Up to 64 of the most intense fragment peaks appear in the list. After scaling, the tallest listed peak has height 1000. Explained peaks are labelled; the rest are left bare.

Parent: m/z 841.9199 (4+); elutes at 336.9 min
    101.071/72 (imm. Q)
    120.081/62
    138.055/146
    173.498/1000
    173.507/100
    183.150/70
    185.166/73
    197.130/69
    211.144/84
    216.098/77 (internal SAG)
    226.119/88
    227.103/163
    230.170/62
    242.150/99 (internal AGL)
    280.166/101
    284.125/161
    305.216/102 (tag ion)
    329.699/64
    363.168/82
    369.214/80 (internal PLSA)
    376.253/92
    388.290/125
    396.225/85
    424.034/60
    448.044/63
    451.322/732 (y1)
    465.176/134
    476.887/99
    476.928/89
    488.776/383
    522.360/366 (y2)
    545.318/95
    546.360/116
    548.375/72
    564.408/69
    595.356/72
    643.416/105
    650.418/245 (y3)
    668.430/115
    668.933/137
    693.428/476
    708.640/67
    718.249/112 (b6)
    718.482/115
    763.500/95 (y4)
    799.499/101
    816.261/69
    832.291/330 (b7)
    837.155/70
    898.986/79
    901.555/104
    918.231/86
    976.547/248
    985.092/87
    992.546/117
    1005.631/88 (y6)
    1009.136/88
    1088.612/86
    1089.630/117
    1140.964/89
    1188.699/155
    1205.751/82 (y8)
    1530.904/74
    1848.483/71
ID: C[Carbamidomethyl]DQDAQNPLSAGLQGAC[Carbamidomethyl]LMETVELLQAK[TMTpro]
Reliability: fairly high
Matched intensity: 28%
Organism: Mus musculus
Residues the ladder does not order: C1-Q6, P8-E20, T21-V22, E23-L24

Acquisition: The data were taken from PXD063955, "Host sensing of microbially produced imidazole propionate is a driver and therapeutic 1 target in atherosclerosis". The material is from Mus musculus. Peptides were generated by digestion with trypsin. Mass spectrometer: Orbitrap Fusion. Fragmentation method: HCD.